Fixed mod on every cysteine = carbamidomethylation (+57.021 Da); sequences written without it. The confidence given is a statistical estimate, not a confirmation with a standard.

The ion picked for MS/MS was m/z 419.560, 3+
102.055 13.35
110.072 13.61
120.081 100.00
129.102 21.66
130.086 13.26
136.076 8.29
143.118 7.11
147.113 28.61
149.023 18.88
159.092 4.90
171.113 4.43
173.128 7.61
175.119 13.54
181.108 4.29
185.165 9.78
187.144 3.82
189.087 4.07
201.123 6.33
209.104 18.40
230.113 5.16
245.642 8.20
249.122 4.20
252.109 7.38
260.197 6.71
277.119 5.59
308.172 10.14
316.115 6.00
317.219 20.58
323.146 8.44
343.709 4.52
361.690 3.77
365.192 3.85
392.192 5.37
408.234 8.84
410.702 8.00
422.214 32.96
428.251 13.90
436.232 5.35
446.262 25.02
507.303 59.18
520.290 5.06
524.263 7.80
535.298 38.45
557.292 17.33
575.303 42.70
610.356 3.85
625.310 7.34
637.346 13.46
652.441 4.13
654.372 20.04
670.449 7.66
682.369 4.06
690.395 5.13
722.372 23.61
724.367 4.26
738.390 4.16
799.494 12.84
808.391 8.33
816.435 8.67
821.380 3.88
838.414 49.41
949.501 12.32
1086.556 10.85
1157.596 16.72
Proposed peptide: VAHNIFEEGLK (confident)
Calculated monoisotopic mass: 1255.6561 Da
Explained intensity: 70%
Backbone bonds with an ion: 10 of 10
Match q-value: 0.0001
Peak annotations:
102.055 13.35 [imm(E)]
110.072 13.61 [imm(H)]
120.081 100.00 [imm(F)]
129.102 21.66 [y(1)-H2O]
130.086 13.26 [y(1)-NH3]
136.076 8.29 [none]
143.118 7.11 [a(2)]
147.113 28.61 [y(1)]
149.023 18.88 [none]
159.092 4.90 [none]
171.113 4.43 [b(2)]
173.128 7.61 [none]
175.119 13.54 [none]
181.108 4.29 [int(AH-CO)]
185.165 9.78 [none]
187.144 3.82 [none]
189.087 4.07 [none]
201.123 6.33 [none]
209.104 18.40 [int(AH)]
230.113 5.16 [none]
245.642 8.20 [none]
249.122 4.20 [int(FE-CO)]
252.109 7.38 [int(HN)]
260.197 6.71 [y(2)]
277.119 5.59 [int(FE)]
308.172 10.14 [b(3)]
316.115 6.00 [int(EEG)]
317.219 20.58 [y(3)]
323.146 8.44 [int(AHN)]
343.709 4.52 [none]
361.690 3.77 [y(6)²⁺]
365.192 3.85 [int(HNI)]
392.192 5.37 [none]
408.234 8.84 [none]
410.702 8.00 [none]
422.214 32.96 [b(4)]
428.251 13.90 [y(4)-H2O]
436.232 5.35 [int(AHNI)]
446.262 25.02 [y(4)]
507.303 59.18 [a(5)]
520.290 5.06 [none]
524.263 7.80 [none]
535.298 38.45 [b(5)]
557.292 17.33 [y(5)-H2O]
575.303 42.70 [y(5)]
610.356 3.85 [none]
625.310 7.34 [none]
637.346 13.46 [none]
652.441 4.13 [none]
654.372 20.04 [a(6)]
670.449 7.66 [none]
682.369 4.06 [b(6)]
690.395 5.13 [none]
722.372 23.61 [y(6)]
724.367 4.26 [none]
738.390 4.16 [none]
799.494 12.84 [none]
808.391 8.33 [none]
816.435 8.67 [none]
821.380 3.88 [none]
838.414 49.41 [none]
949.501 12.32 [y(8)]
1086.556 10.85 [y(9)]
1157.596 16.72 [y(10)]

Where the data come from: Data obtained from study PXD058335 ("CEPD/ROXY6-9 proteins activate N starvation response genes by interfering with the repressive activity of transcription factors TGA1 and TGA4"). Sample organism: Arabidopsis thaliana. Proximity labeling (TurboID) was used to identify proteins near the glutaredoxin-like protein ROXY9/CEPD in Arabidopsis roots, to understand how CEPDs activate nitrogen starvation response genes through TGA1/TGA4 transcription factors. Roots from UBQ10:HA2-TurboID-ROXY9 lines (cepd quadruple mutant background) and a UBQ10:HA2-TurboID control line, grown under full-nutrition or full-to-low nitrogen transfer regimes, were biotin-labeled in 4 independent experiments. Conditions of this sample: strain: Col-0; material: root; treatment: biotin 150 µM, 1 h; extract: streptavidin pull-down of biotinylated proteins. enzyme=trypsin. Source instrument: Q Exactive HF. Fragment peaks have been charge-reduced to 1+ wherever their charge could be determined.